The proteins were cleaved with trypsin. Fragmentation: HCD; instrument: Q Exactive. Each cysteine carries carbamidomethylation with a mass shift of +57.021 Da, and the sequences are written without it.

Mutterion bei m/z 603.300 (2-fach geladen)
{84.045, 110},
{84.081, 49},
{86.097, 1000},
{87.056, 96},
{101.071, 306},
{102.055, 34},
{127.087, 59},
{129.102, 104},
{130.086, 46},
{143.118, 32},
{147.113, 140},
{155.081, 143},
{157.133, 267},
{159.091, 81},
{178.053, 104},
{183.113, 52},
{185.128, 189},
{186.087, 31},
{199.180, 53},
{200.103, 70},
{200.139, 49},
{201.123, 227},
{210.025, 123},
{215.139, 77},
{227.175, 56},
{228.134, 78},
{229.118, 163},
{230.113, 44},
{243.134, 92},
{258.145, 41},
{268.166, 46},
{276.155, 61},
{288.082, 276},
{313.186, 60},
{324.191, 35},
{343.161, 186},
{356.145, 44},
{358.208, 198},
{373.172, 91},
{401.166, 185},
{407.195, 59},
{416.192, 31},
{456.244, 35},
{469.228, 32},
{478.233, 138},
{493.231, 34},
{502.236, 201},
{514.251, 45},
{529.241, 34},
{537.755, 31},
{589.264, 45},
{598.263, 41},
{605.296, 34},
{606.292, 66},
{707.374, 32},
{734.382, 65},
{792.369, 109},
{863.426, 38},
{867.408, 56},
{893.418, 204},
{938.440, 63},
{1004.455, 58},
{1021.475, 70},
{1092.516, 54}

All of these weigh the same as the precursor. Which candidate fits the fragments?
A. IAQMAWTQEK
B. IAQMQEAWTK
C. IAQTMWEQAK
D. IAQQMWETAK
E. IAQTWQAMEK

E = IAQTWQAMEK.

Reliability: confident
Peaks accounted for: y1 (147.113); y2 (276.155); y3 (407.195); y4 (478.233); y5 (606.292); y6 (792.369); y7 (893.418); y8 (1021.475); y9 (1092.516); b2 (185.128); b3 (313.186); y1-H2O (129.102); y1-NH3 (130.086); y2-H2O (258.145); y5-NH3 (589.264); y8-NH3 (1004.455); y8-H2O^2 (502.236); y9-H2O^2 (537.755); a2 (157.133); internal-AQ (200.103); internal-QT (230.113); internal-QTW (416.192); immonium E-H2O (84.045); immonium K-NH3 (84.081); immonium L/I (86.097); immonium Q (101.071); immonium E (102.055); immonium W (159.091)